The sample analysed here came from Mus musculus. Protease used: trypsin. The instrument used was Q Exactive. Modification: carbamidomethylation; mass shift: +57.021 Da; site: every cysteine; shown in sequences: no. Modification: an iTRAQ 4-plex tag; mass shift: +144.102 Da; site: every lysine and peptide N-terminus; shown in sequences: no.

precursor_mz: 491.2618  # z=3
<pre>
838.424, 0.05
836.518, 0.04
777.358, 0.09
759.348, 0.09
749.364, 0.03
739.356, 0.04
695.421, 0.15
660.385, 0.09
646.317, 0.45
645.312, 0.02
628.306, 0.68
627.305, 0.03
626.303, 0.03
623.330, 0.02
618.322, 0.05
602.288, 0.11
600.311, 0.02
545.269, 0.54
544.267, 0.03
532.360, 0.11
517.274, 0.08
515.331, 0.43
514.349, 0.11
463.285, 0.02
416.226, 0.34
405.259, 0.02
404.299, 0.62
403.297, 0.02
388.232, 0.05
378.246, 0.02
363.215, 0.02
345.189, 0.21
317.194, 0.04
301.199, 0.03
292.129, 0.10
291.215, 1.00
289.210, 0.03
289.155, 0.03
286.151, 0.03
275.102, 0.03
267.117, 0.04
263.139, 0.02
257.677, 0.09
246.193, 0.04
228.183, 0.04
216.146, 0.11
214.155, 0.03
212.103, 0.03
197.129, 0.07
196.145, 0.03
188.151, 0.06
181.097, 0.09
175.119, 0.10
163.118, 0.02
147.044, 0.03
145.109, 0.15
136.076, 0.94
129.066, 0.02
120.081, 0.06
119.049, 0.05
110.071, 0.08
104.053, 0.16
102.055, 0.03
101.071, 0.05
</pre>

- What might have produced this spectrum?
  1) AEAETMYQIK - firm, 99%

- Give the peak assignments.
  y1 291.215
y2 404.299
y3 532.360
y4 695.421
b1 216.146
b2 345.189
b3 416.226
b4 545.269
b5 646.317
b6 777.358
y3-H2O 514.349
y3-NH3 515.331
b5-H2O 628.306
b6-H2O 759.348
a1 188.151
a2 317.194
a3 388.232
a4 517.274
a5 618.322
a6 749.364
int YQ 292.129
immonium Q 101.071
immonium E 102.055
immonium M 104.053
immonium Y 136.076
cleaved tag 145.109